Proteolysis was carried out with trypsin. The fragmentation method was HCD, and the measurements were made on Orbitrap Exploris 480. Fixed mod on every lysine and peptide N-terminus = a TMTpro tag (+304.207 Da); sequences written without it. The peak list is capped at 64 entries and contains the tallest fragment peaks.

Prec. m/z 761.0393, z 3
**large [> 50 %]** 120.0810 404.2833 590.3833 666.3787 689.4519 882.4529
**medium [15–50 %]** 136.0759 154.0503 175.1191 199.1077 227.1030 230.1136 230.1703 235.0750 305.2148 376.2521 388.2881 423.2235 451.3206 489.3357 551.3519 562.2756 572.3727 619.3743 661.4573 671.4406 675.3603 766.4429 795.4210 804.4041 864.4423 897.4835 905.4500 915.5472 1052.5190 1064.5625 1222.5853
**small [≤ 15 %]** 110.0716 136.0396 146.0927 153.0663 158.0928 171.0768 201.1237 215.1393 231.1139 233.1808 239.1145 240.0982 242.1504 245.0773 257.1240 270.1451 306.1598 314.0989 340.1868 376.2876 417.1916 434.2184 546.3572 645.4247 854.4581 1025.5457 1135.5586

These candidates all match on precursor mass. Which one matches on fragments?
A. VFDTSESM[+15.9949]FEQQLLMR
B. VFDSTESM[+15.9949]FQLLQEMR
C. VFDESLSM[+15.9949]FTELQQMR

C, VFDESLSM[+15.9949]FTELQQMR. The b and y ions that match come to 7 for A, 7 for B and 13 for C.

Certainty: 99%
Peak identities:
175.12 y1
306.16 y2
434.22 y3
562.28 y4
675.36 y5
804.40 y6
905.45 y7
1052.52 y8
404.28 b1
551.35 b2
666.38 b3
795.42 b4
882.45 b5
158.09 y1-NH3
417.19 y3-NH3
1135.56 y9-CH4SO
1222.59 y10-CH4SO
864.44 b5-H2O
1064.56 b7-H2O
376.29 a1
854.46 a5
201.12 int SL
235.08 int SM[+15.9949]
242.15 int LQ
245.08 int DE
257.12 int QQ
120.08 immonium F
305.21 tag ion